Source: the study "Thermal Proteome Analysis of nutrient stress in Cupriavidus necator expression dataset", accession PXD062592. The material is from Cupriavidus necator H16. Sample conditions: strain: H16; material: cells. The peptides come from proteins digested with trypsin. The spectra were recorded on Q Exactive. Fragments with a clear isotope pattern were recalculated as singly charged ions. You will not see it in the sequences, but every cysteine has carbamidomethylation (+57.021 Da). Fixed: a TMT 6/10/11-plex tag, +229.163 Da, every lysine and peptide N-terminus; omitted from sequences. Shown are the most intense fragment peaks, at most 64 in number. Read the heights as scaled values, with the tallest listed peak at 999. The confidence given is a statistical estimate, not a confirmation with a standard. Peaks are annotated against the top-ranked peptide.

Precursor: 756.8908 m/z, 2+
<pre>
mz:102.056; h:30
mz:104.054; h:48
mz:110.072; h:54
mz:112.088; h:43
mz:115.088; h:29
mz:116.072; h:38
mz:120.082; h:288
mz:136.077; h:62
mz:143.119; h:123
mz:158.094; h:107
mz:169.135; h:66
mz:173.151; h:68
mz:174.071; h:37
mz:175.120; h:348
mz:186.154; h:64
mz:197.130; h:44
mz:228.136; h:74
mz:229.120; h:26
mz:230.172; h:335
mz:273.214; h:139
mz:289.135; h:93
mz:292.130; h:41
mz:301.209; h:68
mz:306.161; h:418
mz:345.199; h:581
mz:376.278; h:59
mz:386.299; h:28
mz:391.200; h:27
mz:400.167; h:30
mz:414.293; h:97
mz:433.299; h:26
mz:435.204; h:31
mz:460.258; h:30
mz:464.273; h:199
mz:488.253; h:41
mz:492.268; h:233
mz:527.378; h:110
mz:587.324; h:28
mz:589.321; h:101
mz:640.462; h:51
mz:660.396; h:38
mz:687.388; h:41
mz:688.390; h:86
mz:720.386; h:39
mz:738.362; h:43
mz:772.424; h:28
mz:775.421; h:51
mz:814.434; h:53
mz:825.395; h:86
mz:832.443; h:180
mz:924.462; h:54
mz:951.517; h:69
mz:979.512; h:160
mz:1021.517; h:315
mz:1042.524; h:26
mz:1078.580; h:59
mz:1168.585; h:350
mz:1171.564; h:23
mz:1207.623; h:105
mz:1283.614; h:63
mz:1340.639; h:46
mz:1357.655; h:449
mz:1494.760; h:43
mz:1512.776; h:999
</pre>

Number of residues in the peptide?
The peptide is 11 residues long.

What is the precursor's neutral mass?
From (m/z − 1.00728) × 2 we get 1511.767 Da.

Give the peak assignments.
mz,ion
175.120,y1
306.161,y2
435.204,y3
738.362,y6
825.395,y7
924.462,y8
1021.517,y9
1168.585,y10
345.199,b1
492.268,b2
589.321,b3
688.390,b4
775.421,b5
832.443,b6
979.512,b7
1078.580,b8
1207.623,b9
158.094,y1-NH3
289.135,y2-NH3
814.434,b6-H2O
464.273,a2
660.396,a4
951.517,a7
1512.776,p
169.135,int(PV-CO)
197.130,int(PV)
229.120,int(VE)
292.130,int(SGF)
391.200,int(VSGF)
488.253,int(PVSGF)
587.324,int(PVSGFV)
102.056,imm E
104.054,imm M
112.088,imm R-NH3
120.082,imm F
230.172,intact tag

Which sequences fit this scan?
DFPVSGFVEMR 99%

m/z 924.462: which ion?
The ion observed at m/z 924.462 is y8. It represents the last 8 residues (VSGFVEMR), charge 1+.

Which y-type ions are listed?
y1, y2, y3, y6, y7, y8, y9 and y10.